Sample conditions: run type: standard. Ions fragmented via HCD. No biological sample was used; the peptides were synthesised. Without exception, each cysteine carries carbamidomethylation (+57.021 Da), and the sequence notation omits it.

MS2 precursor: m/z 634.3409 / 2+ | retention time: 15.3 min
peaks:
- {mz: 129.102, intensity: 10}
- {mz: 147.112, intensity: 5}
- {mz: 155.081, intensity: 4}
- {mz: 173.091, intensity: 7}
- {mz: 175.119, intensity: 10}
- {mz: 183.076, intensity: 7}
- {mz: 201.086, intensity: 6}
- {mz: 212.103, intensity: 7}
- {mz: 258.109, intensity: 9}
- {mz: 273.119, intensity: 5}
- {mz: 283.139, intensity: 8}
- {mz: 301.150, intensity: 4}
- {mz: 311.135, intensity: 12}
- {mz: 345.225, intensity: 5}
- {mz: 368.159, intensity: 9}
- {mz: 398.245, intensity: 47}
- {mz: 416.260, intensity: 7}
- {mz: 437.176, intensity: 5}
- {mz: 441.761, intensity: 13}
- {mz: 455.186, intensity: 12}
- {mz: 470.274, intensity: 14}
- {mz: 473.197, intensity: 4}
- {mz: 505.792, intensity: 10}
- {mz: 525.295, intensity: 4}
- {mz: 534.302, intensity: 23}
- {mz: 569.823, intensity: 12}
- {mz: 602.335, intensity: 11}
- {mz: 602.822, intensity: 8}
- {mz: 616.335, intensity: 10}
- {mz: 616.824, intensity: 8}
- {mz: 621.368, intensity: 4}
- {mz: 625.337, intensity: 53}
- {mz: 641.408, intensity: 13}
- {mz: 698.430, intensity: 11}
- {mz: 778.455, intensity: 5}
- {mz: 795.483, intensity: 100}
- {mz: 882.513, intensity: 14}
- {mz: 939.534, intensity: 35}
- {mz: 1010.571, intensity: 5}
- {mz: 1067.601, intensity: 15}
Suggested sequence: EAGAGSPGPKAGLR, probability 0.99
Molecular formula: C53H90N18O18 | Bond coverage: 11 of 13 | Order not shown by the fragments: P9-K10, G12-L13
Annotation:
- 175.119: y1+
- 345.225: y3+
- 416.260: y4+
- 641.408: y6+
- 698.430: y7+
- 795.483: y8+
- 398.245: y8++
- 882.513: y9+
- 441.761: y9++
- 939.534: y10+
- 470.274: y10++
- 1010.571: y11+
- 505.792: y11++
- 1067.601: y12+
- 534.302: y12++
- 569.823: y13++
- 201.086: b2+
- 258.109: b3+
- 473.197: b6+
- 778.455: y8-NH3+
- 525.295: y12-H2O++
- 183.076: b2-H2O+
- 311.135: b4-H2O+
- 368.159: b5-H2O+
- 455.186: b6-H2O+
- 173.091: a2+
- 625.337: precursor-H2O++
- 155.081: internal-PG
- 273.119: internal-GAGS